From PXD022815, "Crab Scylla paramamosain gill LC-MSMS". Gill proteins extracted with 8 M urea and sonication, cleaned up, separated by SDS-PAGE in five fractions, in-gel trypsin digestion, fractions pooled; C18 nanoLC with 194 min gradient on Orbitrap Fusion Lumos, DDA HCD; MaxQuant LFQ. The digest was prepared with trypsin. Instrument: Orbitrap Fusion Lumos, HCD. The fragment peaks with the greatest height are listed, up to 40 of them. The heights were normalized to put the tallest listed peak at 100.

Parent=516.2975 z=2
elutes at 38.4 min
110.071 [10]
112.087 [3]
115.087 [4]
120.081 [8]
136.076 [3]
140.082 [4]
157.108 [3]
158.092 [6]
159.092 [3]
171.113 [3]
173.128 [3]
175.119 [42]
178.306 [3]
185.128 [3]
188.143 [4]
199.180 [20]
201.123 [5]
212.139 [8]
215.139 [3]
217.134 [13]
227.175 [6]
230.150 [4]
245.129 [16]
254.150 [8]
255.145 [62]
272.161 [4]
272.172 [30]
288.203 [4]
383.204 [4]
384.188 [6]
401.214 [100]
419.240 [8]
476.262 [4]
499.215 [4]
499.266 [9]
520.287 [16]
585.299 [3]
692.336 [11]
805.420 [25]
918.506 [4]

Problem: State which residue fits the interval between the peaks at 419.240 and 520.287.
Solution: The gap equals 101.047 and corresponds to threonine (T), which has a residue mass of 101.048.

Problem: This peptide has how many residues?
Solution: The peptide is 9 residues long.

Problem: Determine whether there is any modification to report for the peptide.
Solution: The answer is no.

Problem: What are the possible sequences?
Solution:
1. IILGDTPFR	0.99

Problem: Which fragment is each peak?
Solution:
112.087 immonium R-NH3
120.081 immonium F
157.108 y1-H2O
158.092 y1-NH3
175.119 y1
199.180 a2
227.175 b2
419.240 y3
520.287 y4
692.336 y6
805.420 y7
918.506 y8